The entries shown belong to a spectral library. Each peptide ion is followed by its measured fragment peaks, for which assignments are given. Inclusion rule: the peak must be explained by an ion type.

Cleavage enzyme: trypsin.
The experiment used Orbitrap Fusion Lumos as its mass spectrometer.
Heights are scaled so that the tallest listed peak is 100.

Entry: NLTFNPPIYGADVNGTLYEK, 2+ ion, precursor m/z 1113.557
* (200.139 22.0) = a2
* (228.134 33.2) = b2
* (308.196 10.6) = internal PPI
* (311.171 43.9) = b3-18
* (329.181 16.6) = b3
* (363.164 8.5) = internal TFN
* (439.214 16.8) = y3
* (458.238 8.7) = b4-18
* (471.260 10.5) = internal PPIY
* (552.303 12.2) = y4
* (824.410 16.7) = y7
* (923.481 14.3) = y8
* (1166.563 23.0) = y11
* (1329.626 23.0) = y12
* (1539.762 20.1) = y14
* (1636.819 100.0) = y15
How sure: confident

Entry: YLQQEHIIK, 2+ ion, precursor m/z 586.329
* (101.071 12.2) = Imm-Q
* (110.071 8.0) = Imm-H
* (129.102 12.8) = y1-18
* (130.086 14.1) = y1-17
* (136.075 100.0) = Imm-Y
* (147.113 28.0) = y1
* (223.155 4.1) = internal HI-28
* (242.149 6.2) = internal LQ
* (249.159 91.5) = a2
* (251.149 6.4) = internal HI
* (257.124 3.4) = internal QQ
* (260.197 17.7) = y2
* (267.108 3.5) = internal EH
* (277.155 16.1) = b2
* (373.282 8.5) = y3
* (380.192 10.3) = internal EHI
* (395.166 9.0) = internal QEH
* (405.210 5.6) = b3
* (439.247 19.7) = y7-18^2+
* (508.250 6.3) = internal QEHI
* (510.340 20.4) = y4
* (523.227 7.0) = internal QQEH
* (639.380 14.9) = y5
* (767.440 33.0) = y6
* (771.375 3.1) = a6
* (799.374 14.0) = b6
* (877.487 12.9) = y7-18
* (878.475 80.5) = y7-17
* (895.498 46.4) = y7
* (912.455 11.8) = b7
* (1008.586 29.2) = y8
How sure: confident

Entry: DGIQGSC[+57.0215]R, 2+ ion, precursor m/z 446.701
* (101.071 11.3) = Imm-Q
* (133.042 4.7) = Imm-C(cam)
* (158.092 4.3) = y1-17
* (173.056 6.2) = b2
* (175.119 15.4) = y1
* (286.140 8.1) = b3
* (318.124 5.9) = y2-17
* (335.152 6.1) = y2
* (422.184 4.9) = y3
* (479.202 84.4) = y4
* (589.252 13.1) = y5-18
* (590.238 39.4) = y5-17
* (607.261 100.0) = y5
How sure: confident

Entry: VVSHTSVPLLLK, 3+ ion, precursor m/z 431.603
* (110.071 23.4) = Imm-H
* (129.102 26.2) = y1-18
* (130.086 22.0) = y1-17
* (147.113 37.9) = y1
* (171.149 49.2) = a2
* (183.149 21.2) = internal PL-28
* (197.103 9.0) = internal SH-28
* (199.145 10.5) = b2
* (199.181 7.7) = internal LL-28
* (211.144 36.1) = internal PL
* (225.098 44.5) = internal SH
* (227.175 6.7) = internal LL
* (239.114 7.7) = internal HT
* (242.186 6.0) = y2-18
* (260.196 35.6) = y2
* (297.156 4.7) = b6-18^2+
* (306.155 9.1) = internal VSH-18
* (308.133 6.5) = internal SHT-18
* (324.165 6.5) = internal VSH
* (324.227 46.7) = internal PLL
* (326.145 14.3) = internal SHT
* (373.280 28.9) = y3
* (413.176 10.0) = internal SHTS
* (423.233 5.1) = b4
* (425.213 7.0) = internal VSHT
* (437.311 11.8) = internal PLLL
* (486.365 14.8) = y4
* (524.280 5.6) = b5
* (583.416 100.0) = y5
* (588.359 5.6) = y11-18^2+
* (593.299 36.1) = b6-18
* (611.312 23.2) = b6
* (692.368 13.7) = b7-18
* (710.386 9.2) = b7
* (769.516 19.7) = y7
* (870.566 39.9) = y8
* (989.611 25.6) = y9-18
* (1007.621 20.1) = y9
* (1076.644 21.8) = y10-18
* (1094.657 10.0) = y10
* (1193.723 7.9) = y11
How sure: confident